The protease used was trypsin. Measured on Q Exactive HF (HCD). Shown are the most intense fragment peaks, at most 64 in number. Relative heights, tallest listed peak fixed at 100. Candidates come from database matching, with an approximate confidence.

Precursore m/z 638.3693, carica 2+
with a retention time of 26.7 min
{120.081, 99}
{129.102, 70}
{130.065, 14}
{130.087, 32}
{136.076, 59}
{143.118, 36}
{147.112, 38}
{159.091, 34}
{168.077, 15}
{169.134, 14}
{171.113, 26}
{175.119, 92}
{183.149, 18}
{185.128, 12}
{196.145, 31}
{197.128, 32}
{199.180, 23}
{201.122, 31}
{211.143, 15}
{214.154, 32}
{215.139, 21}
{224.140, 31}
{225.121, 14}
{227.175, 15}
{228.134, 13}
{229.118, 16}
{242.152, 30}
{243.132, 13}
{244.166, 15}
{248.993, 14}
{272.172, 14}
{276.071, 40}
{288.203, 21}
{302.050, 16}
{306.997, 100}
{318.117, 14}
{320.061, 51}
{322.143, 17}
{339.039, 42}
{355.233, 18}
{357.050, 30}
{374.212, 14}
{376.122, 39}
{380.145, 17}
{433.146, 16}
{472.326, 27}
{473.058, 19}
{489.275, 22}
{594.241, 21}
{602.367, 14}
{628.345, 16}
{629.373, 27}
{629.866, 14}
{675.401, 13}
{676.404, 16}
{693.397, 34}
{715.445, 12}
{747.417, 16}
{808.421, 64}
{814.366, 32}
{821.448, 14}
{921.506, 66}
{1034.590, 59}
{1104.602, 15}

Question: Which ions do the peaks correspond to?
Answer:
mz,ion
136.076,imm. Y
175.119,y1
214.154,a2
224.140,b2-H2O
225.121,b2-NH3
242.152,b2
355.233,b3
693.397,y5
808.421,y6
921.506,y7
1034.590,y8

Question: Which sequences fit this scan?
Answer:
1. QLIIDELLYR, high, 98%